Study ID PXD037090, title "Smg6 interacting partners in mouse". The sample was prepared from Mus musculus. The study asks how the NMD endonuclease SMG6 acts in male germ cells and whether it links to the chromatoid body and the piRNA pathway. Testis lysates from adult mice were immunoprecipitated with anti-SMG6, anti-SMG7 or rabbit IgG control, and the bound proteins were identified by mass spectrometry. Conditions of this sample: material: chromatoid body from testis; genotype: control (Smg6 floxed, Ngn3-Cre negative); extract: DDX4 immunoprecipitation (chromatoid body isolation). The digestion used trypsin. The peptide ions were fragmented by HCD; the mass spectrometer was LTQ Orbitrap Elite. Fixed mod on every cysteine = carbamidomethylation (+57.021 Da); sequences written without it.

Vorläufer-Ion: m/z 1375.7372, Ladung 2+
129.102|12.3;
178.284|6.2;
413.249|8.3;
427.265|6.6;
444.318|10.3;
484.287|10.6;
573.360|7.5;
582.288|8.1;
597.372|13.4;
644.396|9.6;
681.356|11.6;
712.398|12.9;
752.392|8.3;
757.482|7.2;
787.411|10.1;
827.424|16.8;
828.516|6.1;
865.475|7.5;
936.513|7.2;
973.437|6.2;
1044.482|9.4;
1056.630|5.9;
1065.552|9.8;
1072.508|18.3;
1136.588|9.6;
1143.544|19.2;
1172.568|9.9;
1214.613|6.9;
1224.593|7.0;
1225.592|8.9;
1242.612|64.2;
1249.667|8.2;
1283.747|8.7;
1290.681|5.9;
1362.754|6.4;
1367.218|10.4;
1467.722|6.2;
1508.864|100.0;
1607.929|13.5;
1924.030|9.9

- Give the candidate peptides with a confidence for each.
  {"AVKNAIDDGCVVPGAGAVEVALAEALIK": "99%"}

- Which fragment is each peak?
  y1-H2O (129.102), b4 (413.249), int(KNAI) (427.265), y4 (444.318), b5 (484.287), y5 (573.360), b6 (597.372), y6 (644.396), b7 (712.398), y7 (757.482), b8 (827.424), y8 (828.516), b10 (1044.482), y10 (1056.630), b11 (1143.544), a12 (1214.613), b12-H2O (1224.593), b12-NH3 (1225.592), b12 (1242.612), y13 (1283.747), y26^2 (1290.681), precursor-NH3^2 (1367.218), b15 (1467.722), y16 (1508.864), y17 (1607.929)

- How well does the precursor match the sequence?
  A theoretical m/z of 1375.7415 puts the error at -3.1 ppm.

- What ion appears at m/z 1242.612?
  The ion b12 accounts for m/z 1242.612: the first 12 residues (AVKNAIDDGCVV), charge 1+.

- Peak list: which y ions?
  y4, y5, y6, y7, y8, y10, y13, y16, y17 and y26.